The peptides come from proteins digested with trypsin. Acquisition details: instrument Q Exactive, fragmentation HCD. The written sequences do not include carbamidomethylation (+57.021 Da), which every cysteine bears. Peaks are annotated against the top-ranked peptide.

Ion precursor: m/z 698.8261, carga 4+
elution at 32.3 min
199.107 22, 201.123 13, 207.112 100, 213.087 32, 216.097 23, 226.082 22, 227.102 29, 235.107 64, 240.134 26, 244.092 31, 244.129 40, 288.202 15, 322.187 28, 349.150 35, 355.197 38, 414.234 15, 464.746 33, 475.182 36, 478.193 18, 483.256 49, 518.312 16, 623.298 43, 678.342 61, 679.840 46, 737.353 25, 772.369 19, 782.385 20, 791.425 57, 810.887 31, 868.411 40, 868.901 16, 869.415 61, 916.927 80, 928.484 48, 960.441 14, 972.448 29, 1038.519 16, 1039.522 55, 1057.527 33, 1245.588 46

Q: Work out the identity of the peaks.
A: 288.202 is y(2), 518.312 is y(4), 678.342 is y(5), 791.425 is y(6), 928.484 is y(7), 464.746 is y(7)²⁺, 1057.527 is y(8), 1245.588 is y(10), 623.298 is y(10)²⁺, 679.840 is y(11)²⁺, 737.353 is y(12)²⁺, 810.887 is y(13)²⁺, 916.927 is y(15)²⁺, 772.369 is y(19)³⁺, 235.107 is b(2), 349.150 is b(3), 478.193 is b(4), 960.441 is b(8), 1039.522 is y(8)-H2O, 972.448 is y(16)-NH3²⁺, 207.112 is a(2), 199.107 is int(EP-CO), 213.087 is int(PD), 216.097 is int(NE-CO), 226.082 is int(NE-H2O), 227.102 is int(EP), 244.092 is int(NE), 355.197 is int(PEK), 475.182 is int(PDFD), 483.256 is int(PEKQ)

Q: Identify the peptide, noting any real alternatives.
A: YANEPEKQPDFDLGMEHLCMVLR
ID confidence: 0.99
Likely also present: SGVLGISGISSDFR (2+, m/z 697.87): 244.129 is b(3), 322.187 is y(2), 414.234 is b(5), 868.411 is y(8), 1038.519 is y(10)